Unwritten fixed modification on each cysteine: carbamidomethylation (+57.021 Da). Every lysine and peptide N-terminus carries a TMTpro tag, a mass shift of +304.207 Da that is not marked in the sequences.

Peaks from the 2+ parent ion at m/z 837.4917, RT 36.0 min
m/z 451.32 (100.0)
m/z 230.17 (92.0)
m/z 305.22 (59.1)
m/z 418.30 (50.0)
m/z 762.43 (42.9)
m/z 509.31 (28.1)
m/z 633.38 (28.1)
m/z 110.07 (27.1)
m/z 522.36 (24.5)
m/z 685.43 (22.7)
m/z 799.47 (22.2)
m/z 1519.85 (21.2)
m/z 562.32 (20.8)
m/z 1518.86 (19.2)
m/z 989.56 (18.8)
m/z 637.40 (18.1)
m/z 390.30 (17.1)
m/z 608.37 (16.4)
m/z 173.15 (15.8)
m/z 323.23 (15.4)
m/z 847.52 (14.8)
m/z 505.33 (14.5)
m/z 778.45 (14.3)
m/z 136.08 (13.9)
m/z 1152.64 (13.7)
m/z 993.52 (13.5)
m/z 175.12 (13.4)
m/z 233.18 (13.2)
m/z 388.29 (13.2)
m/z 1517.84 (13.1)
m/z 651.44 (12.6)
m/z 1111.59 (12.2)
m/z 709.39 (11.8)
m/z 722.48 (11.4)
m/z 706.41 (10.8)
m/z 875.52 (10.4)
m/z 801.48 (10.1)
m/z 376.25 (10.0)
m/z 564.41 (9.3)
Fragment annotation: 451.32 [y1], 522.36 [y2], 685.43 [y3], 799.47 [y4], 418.30 [b1], 505.33 [b2], 633.38 [b3], 762.43 [b4], 875.52 [b5], 989.56 [b6], 1152.64 [b7], 390.30 [a1], 847.52 [a5], 136.08 [immonium Y], 305.22 [intact tag]
Putative peptide: LSQEINYAK (confidence 99%)
PTMs: only the fixed ones
Chemical formula: C63[13C]14H126N14[15N]4O22
Calculated monoisotopic mass: 1672.9645 Da
Share of listed intensity explained: 51%
Bonds covered: 8 of 8
Protein: Vacuolar protein sorting 13D (Vps13d, B1ART2)
Residues: 4359-4367
Taxon: Mus musculus
Neutral mass: 1672.969 Da
Order not shown by the fragments: none

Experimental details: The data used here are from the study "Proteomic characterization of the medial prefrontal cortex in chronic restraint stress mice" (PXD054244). The sample originates from Mus musculus. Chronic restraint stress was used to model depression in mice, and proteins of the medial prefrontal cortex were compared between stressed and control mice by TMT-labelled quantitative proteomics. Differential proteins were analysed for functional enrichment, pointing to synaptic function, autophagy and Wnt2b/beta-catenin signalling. The sample: material: medial prefrontal cortex. Protease used: trypsin. Mass spectrometer used: Orbitrap Fusion Lumos.